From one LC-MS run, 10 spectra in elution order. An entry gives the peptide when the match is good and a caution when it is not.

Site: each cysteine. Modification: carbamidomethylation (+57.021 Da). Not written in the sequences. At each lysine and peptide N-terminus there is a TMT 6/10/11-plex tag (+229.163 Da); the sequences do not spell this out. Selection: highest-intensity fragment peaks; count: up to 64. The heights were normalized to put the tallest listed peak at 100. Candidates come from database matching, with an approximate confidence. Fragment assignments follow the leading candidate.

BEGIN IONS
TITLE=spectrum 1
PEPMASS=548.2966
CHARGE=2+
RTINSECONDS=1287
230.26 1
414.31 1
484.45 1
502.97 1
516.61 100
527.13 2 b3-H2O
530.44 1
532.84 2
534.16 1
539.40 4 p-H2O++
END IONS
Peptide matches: {"ALMASM[Oxidation]AR": 0.40, "ALM[Oxidation]ASMAR": 0.15}
The site of the modification is ambiguous.

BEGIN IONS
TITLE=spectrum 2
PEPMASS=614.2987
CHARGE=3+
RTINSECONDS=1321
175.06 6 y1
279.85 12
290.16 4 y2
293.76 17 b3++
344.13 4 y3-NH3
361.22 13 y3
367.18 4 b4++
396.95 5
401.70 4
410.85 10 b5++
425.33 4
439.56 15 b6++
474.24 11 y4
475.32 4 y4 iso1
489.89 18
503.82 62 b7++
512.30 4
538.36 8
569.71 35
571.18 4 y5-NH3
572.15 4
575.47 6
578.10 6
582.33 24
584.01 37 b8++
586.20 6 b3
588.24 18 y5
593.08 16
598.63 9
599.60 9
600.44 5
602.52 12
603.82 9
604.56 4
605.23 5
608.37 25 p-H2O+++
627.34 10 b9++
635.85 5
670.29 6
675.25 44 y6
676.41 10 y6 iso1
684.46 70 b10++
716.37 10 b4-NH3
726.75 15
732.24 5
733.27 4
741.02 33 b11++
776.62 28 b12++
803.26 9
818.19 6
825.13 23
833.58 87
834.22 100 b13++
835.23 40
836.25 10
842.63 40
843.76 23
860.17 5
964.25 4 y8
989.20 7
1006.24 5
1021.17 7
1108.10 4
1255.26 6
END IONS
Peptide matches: {"RAEFSGECSNLADR": 0.99}
Mods: only the fixed ones
Calculated monoisotopic mass: 1839.8737 Da
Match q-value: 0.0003
Source protein: Beta-crystallin B1 (CRYBB1, P53674)
Stretches of unproven order: R1-E3

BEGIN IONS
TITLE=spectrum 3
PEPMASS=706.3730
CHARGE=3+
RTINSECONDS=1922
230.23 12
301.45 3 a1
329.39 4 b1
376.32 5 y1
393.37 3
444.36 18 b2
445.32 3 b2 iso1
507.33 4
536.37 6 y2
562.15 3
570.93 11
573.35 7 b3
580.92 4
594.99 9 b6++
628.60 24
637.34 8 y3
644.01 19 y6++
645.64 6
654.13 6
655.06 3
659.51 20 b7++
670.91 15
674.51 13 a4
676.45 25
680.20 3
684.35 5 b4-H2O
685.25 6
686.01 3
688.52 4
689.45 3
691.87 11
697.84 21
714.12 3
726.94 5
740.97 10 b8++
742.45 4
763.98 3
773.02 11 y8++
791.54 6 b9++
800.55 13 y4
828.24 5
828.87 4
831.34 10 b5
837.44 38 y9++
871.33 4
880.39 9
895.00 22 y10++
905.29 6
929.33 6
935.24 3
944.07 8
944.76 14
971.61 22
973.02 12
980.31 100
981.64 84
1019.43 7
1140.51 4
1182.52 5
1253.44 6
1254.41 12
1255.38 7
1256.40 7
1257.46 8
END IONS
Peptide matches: {"VDEEEKEYTCK": 0.99}
Mods: only the fixed ones
Calculated monoisotopic mass: 2116.0967 Da
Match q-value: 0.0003
Source protein: Small subunit processome component 20 homolog (UTP20, O75691)
Stretches of unproven order: none

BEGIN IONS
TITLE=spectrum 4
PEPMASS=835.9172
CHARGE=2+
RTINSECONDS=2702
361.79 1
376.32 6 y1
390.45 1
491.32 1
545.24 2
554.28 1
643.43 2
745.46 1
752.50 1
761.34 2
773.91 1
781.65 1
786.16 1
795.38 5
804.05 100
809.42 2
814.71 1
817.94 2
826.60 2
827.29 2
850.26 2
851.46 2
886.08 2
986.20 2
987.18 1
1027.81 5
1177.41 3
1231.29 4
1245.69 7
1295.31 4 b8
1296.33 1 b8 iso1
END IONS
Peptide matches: {"WENCM[Oxidation]TIDK": 0.90}
Mods: oxidation on M5
Calculated monoisotopic mass: 1669.8210 Da
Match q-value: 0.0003
Source protein: Plasma alpha-L-fucosidase (FUCA2, Q9BTY2)
Stretches of unproven order: W1-D8

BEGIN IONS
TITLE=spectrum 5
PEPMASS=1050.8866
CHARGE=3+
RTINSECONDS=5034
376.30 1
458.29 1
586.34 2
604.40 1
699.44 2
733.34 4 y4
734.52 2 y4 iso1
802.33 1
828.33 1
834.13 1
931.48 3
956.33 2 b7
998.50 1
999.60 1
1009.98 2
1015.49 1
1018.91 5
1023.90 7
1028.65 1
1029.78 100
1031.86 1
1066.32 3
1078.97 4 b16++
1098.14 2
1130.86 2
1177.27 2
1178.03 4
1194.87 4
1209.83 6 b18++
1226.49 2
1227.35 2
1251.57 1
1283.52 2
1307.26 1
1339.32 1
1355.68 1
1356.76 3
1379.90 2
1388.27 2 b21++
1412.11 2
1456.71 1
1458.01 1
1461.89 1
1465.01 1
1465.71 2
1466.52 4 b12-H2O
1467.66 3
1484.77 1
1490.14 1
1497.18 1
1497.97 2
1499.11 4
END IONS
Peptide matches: {"VEQLGAEGNVEESQKVM[Oxidation]DEVEK": 0.99}
Mods: oxidation on M17
Calculated monoisotopic mass: 3149.6371 Da
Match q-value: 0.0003
Source protein: Putative RNA-binding protein Luc7-like 2 (LUC7L2, Q9Y383)
Stretches of unproven order: V1-E7, G8-V16, M17-D18, E19-E21

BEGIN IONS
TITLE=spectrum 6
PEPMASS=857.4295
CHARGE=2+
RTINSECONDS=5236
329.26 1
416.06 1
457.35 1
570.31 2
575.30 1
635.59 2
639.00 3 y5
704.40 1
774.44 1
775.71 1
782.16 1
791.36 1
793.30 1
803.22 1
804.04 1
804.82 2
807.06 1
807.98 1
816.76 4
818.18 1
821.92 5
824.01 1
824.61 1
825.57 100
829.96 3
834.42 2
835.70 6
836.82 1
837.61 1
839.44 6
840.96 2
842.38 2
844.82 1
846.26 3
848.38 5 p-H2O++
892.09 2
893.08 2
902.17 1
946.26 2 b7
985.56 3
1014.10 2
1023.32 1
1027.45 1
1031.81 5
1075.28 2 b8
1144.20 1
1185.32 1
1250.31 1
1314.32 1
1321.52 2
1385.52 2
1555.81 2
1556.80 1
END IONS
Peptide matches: {"VAGLSCEEM[Oxidation]GFLR": 0.90}
Mods: oxidation on M9
Calculated monoisotopic mass: 1712.8429 Da
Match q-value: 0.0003
Source protein: Serine protease hepsin (HPN, P05981)
Stretches of unproven order: V1-E7, M9-R13

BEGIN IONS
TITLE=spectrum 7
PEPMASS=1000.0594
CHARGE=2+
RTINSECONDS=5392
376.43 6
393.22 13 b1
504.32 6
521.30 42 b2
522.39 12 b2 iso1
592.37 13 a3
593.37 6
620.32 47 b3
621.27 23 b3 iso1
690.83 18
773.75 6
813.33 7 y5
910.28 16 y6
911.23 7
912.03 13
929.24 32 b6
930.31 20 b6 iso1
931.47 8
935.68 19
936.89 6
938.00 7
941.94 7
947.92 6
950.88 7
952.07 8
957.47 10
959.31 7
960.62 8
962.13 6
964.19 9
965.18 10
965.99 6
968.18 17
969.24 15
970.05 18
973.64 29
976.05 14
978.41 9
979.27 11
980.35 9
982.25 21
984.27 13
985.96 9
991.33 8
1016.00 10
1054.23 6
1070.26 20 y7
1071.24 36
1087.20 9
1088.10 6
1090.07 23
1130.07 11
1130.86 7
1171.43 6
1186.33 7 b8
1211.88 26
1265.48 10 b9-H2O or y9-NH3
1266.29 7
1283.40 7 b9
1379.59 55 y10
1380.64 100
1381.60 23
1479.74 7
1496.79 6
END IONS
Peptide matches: {"YQVPPDCPPLVQK": 0.99}
Mods: only the fixed ones
Calculated monoisotopic mass: 1998.1014 Da
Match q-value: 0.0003
Source protein: Beta-mannosidase (MANBA, O00462)
Stretches of unproven order: P4-D6, L10-K13

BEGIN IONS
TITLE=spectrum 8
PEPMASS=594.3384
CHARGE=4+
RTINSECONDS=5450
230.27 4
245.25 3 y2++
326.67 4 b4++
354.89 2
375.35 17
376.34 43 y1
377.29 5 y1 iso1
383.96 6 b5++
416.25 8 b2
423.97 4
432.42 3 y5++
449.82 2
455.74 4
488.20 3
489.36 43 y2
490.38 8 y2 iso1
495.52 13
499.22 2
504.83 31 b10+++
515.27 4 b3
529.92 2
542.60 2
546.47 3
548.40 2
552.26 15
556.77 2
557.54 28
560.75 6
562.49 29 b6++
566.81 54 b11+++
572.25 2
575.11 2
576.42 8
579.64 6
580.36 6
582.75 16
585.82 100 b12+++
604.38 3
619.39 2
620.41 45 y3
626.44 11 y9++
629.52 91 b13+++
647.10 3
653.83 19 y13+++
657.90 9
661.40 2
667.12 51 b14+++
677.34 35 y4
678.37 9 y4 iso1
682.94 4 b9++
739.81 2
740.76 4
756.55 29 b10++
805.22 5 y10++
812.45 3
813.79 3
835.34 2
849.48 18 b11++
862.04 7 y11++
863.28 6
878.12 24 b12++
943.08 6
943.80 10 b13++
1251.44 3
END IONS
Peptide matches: {"GEVHNKPSGFWGMIK": 0.99}
Mods: only the fixed ones
Calculated monoisotopic mass: 2373.3236 Da
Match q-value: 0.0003
Source protein: Golgi pH regulator A (GPR89A, B7ZAQ6)
Stretches of unproven order: G1-E2, P7-G9

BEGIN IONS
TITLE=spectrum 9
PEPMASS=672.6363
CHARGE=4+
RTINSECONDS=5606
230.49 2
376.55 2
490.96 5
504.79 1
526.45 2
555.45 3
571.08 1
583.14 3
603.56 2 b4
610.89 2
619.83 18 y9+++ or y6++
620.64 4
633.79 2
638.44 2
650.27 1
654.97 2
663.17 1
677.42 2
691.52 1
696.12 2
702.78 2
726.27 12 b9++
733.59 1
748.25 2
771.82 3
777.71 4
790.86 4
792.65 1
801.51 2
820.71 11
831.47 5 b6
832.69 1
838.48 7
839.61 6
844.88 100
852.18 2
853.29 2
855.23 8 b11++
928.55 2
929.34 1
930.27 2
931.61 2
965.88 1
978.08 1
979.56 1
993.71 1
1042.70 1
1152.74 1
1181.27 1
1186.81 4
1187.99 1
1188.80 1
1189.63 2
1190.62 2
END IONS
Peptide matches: {"GCGVVEFKDEEFVKK": 0.99}
Mods: only the fixed ones
Calculated monoisotopic mass: 2686.5175 Da
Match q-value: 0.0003
Source protein: Myelin expression factor 2 (MYEF2, Q9P2K5)
Stretches of unproven order: G1-V4, V5-E6, F7-D9, F12-K15

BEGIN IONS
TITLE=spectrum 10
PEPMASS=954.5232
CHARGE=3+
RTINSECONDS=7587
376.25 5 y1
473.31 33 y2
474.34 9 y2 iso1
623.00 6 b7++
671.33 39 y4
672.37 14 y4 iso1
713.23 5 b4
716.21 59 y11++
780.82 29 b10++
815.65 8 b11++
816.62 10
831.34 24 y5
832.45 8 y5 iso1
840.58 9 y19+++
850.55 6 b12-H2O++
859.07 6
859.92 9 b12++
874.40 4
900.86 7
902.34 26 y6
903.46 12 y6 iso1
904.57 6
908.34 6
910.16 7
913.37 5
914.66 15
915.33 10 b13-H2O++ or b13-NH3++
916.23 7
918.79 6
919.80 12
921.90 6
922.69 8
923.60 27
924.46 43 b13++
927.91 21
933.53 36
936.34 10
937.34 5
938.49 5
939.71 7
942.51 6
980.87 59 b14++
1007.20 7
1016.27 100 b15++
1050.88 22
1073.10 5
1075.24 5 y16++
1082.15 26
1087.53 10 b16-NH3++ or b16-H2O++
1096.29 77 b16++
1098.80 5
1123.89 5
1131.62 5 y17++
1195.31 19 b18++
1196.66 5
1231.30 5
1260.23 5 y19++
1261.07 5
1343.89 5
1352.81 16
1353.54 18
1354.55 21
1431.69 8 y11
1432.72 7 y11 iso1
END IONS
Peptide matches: {"LQELSSKADEASELACPTPK": 0.99}
Mods: only the fixed ones
Calculated monoisotopic mass: 2860.5461 Da
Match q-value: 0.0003
Source protein: Fatty acid synthase (FASN, P49327)
Stretches of unproven order: Q2-E3, S5-K7, A8-D9, P17-T18

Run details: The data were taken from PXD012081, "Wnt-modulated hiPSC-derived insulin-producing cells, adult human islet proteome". The biological source of the sample is Homo sapiens. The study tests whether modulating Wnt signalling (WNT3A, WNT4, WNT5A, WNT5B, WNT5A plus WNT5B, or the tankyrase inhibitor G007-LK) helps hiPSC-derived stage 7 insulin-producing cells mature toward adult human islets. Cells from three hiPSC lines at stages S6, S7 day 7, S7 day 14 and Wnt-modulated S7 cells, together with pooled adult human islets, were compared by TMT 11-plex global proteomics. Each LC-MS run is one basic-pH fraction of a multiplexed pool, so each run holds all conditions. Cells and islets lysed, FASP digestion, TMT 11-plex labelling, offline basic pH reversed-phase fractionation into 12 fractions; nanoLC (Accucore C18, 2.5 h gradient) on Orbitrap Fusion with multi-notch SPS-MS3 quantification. Sample conditions: run type: fraction series; material: hiPSC-derived pancreatic endocrine cells and adult pancreatic islets (mixed in TMT pool); extract: basic pH reversed-phase peptide fraction. Digestion enzyme: trypsin. Measured on Orbitrap Fusion (CID). The fragment scans are low resolution (about ±0.5 m/z).